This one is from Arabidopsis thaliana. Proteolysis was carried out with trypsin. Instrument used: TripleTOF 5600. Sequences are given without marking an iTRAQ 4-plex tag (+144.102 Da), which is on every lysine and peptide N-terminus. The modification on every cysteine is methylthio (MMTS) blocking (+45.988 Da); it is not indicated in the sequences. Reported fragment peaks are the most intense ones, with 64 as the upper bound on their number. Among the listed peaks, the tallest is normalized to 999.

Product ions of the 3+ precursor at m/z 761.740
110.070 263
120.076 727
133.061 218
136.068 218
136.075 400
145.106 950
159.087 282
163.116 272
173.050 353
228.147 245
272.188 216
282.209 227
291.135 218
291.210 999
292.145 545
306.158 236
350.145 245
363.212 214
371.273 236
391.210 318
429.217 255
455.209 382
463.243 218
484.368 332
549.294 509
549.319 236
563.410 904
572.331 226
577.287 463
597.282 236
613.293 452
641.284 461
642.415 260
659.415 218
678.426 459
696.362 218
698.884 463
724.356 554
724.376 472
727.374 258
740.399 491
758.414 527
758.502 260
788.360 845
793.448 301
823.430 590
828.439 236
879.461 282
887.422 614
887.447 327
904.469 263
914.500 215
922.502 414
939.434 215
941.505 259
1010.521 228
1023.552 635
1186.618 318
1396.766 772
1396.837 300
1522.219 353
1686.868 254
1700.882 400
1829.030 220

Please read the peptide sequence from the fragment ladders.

Precursor m/z 761.740 at 3+ works out to 2282.198 Da neutral mass.

We read the y series from the C-terminus, starting from water plus a proton (19.018):
y1 291.210: +272.192 = K(+144.10)
y2 563.410: +272.200 = K(+144.10)
y3 678.426: +115.016 = D
y5 922.502: +244.076 = a gap, perhaps D + E, or M(+15.99) + P
y6 1023.552: +101.050 = T
y7 1186.618: +163.066 = Y
y9 1396.766: +210.148 = a gap, perhaps L/I + P
Spacing between the final y ion and MH+: 886.44 = a gap (residues unknown)

b-ion ladder, read starting at the N-terminus, from a single proton (1.007):
b1 292.145: +291.138 = M(+15.99) with the terminal +144.10
b2 455.209: +163.064 = Y
b3 641.284: +186.075 = W
b4 788.360: +147.076 = F
b5 887.422: +99.062 = V

That gives M[Oxidation]YWFV<210.148>YT<244.076>DKK; these steps do not settle the rest.

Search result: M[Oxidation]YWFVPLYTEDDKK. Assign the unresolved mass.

- PL: calculated 210.137, observed 210.148
- ED: calculated 244.070, observed 244.076
Peptide mass: 2282.166 Da (calculated).

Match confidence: 0.90
Fragment ions: 136.075 immonium Y | 282.209 y2(2+) | 291.210 y1 | 292.145 b1 | 391.210 b2-CH4SO | 455.209 b2 | 563.410 y2 | 577.287 b3-CH4SO | 613.293 a3 | 641.284 b3 | 678.426 y3 | 698.884 y9(2+) | 724.356 b4-CH4SO | 740.399 precursor-CH4SO(3+) | 788.360 b4 | 887.422 b5 | 922.502 y5 | 1023.552 y6 | 1186.618 y7 | 1396.766 y9